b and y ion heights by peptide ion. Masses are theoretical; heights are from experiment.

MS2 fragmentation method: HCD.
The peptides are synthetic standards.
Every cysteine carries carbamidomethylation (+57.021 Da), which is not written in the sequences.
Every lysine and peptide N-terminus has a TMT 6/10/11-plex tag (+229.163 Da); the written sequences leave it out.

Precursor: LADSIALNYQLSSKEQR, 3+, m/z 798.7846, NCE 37
175.119;35 "y1",303.178;53 "y2",343.254;56 "b1",414.291;18 "b2",432.220;6 "y3",482.275;9 "y6²⁺",529.318;88 "b3",538.817;6 "y7²⁺",602.846;6 "y8²⁺",616.350;56 "b4"
684.378;18 "y9²⁺",729.434;59 "b5",741.399;18 "y10²⁺",797.941;12 "y11²⁺",800.472;100 "b6",833.460;15 "y12²⁺",876.510;6 "y5",890.002;3 "y13²⁺",913.556;32 "b7",933.518;44 "y14²⁺"
963.542;29 "y6",982.067;9 "b14²⁺",991.031;9 "y15²⁺",1026.550;24 "y16²⁺",1027.599;29 "b8",1046.588;12 "b15²⁺",1076.626;21 "y7",1110.617;21 "b16²⁺",1190.662;9 "b9",1204.685;15 "y8"
1318.720;3 "b10",1367.748;15 "y9",1481.791;9 "y10",1665.912;6 "y12"

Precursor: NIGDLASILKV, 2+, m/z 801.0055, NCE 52
344.213;100 "b1",430.294;7 "y6²⁺",457.297;15 "b2",475.344;10 "y2",514.319;10 "b3",588.428;6 "y3",629.346;95 "b4",742.430;19 "b5",813.467;16 "b6",900.499;8 "b7"

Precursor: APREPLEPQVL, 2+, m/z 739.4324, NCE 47
132.102;15 "y1",231.170;14 "y2",301.207;100 "b1",390.732;20 "b5²⁺",398.260;5 "b2",447.274;20 "b6²⁺",456.282;9 "y4",511.795;42 "b7²⁺",554.361;14 "b3",560.322;26 "b8²⁺"
624.351;10 "b9²⁺",683.404;10 "b4",780.457;3 "b5",893.541;6 "b6",1022.583;15 "b7",1119.636;1 "b8",1177.658;2 "y10",1247.695;2 "b9"

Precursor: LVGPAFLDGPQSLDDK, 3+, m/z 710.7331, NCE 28
343.254;12 "b1",376.276;24 "y1",442.323;18 "b2",491.303;26 "y2",499.344;6 "b3",516.282;54 "y7²⁺",544.793;22 "y8²⁺",602.306;6 "y9²⁺",606.330;100 "y3",667.434;50 "b5"
719.414;48 "y4",806.446;54 "y5",814.502;66 "b6",927.586;36 "b7",1031.557;12 "y7",1042.613;40 "b8",1088.578;8 "y8",1099.635;48 "b9",1203.605;10 "y9"